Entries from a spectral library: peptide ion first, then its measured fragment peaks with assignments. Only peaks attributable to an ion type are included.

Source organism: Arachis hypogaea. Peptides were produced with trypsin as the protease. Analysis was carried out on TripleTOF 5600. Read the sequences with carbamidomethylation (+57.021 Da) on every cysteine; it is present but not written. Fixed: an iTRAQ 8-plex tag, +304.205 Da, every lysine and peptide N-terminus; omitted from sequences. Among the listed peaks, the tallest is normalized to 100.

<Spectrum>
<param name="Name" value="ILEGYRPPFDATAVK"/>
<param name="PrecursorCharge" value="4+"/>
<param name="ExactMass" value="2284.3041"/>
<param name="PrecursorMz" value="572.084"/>
<mass>136.076 305.214 418.296 451.319 531.385 550.377 621.425 689.399 746.902 1664.914</mass>
<RelativeIntensity>39 27 37 100 12 20 13 10 20 12</RelativeIntensity>
<ion>"Y immonium" "cleaved tag" "b1" "y1" "b2" "y2" "y3" "b9 2+" "b10 2+" "b12"</ion>
</Spectrum>
Est. probability: 0.99

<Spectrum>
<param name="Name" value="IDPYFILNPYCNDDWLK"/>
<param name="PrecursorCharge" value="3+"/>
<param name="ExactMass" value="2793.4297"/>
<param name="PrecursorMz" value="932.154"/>
<mass>136.078 228.134 305.212 418.300 451.318 505.134 533.322 564.403 765.453 793.440 865.516 940.502 1053.602 1166.694 1280.744</mass>
<RelativeIntensity>24 11 15 34 60 10 100 22 12 24 10 21 20 9 11</RelativeIntensity>
<ion>"Y immonium" "LN internal" "cleaved tag" "b1" "y1" "CNDD internal" "b2" "y2" "a4" "b4" "y4" "b5" "b6" "b7" "b8"</ion>
</Spectrum>
Est. probability: 0.99

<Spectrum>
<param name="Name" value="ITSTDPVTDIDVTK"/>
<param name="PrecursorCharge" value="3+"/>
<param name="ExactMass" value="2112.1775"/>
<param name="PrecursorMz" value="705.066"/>
<mass>171.076 189.089 201.125 217.082 305.211 418.297 451.319 501.332 519.348 552.375 606.370 651.431 766.454 822.443 1018.571 1234.651</mass>
<RelativeIntensity>10 10 32 16 34 82 69 9 18 49 9 29 35 100 15 11</RelativeIntensity>
<ion>"TS-H2O internal" "TS internal" "VT internal" "TD internal" "cleaved tag" "b1" "y1" "b2-H2O" "b2" "y2" "b3" "y3" "y4" "b5" "b7" "b9"</ion>
</Spectrum>
Est. probability: 0.99

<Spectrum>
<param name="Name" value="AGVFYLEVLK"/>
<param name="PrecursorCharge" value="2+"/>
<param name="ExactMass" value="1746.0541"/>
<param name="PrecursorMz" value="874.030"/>
<mass>136.076 376.253 433.267 451.324 504.353 532.329 564.392 679.396 842.467 1084.619 1183.660 1296.796 1371.817 1747.056</mass>
<RelativeIntensity>5 9 9 16 5 10 6 4 4 5 4 5 5 100</RelativeIntensity>
<ion>"Y immonium" "b1" "b2" "y1" "a3" "b3" "y2" "b4" "b5" "b7" "b8" "y8-H2O" "y9" "precursor"</ion>
</Spectrum>
Est. probability: 0.99